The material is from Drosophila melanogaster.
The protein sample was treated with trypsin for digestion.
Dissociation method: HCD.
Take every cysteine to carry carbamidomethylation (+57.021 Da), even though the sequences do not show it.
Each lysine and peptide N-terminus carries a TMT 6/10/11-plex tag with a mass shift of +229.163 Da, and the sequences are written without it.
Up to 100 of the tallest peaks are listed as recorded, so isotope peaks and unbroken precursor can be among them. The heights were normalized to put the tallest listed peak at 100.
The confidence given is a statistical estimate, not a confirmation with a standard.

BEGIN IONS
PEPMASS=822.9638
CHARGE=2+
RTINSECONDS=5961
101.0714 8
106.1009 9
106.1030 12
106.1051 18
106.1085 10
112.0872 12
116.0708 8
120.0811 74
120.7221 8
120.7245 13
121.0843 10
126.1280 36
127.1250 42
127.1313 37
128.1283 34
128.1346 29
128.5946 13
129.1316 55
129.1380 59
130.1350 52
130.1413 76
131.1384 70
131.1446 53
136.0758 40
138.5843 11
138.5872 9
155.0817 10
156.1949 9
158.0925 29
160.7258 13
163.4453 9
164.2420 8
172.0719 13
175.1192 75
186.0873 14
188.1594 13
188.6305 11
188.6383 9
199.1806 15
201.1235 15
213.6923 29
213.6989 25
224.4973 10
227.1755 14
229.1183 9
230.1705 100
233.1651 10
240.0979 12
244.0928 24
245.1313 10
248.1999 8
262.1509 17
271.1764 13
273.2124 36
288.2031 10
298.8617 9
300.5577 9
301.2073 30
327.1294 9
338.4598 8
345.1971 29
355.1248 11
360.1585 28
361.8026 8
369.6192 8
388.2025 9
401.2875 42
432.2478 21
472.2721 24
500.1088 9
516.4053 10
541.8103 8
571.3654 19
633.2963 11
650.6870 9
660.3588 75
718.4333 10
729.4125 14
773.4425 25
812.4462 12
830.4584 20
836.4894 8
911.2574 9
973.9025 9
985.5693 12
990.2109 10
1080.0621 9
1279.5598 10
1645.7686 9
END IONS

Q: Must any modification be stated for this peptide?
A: None.

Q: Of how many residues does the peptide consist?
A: Residues: 12.

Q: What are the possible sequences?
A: AMLDIVEQDLLR
Estimated probability: 0.99
Not ruled out: -

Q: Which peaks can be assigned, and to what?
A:
y1: 175.12
y2: 288.20
y3: 401.29
y8: 985.57
b1: 301.21
b2: 432.25
b4: 660.36
b5: 773.44
y1-NH3: 158.09
y2-NH3: 271.18
a1: 273.21
int MLD: 360.16
immonium Q: 101.07
immonium R-NH3: 112.09
intact tag: 230.17
tag reporter: 126.13
tag reporter: 127.13
tag reporter: 127.13
tag reporter: 128.13
tag reporter: 128.13
tag reporter: 129.13
tag reporter: 129.14
tag reporter: 130.14
tag reporter: 130.14
tag reporter: 131.14
tag reporter: 131.14

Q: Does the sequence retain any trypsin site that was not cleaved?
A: Missed cleavages: none.

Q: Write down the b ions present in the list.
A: b1, b2, b4 and b5.

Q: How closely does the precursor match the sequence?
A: The calculated m/z equals 822.9632; accordingly, the error equals +0.7 ppm.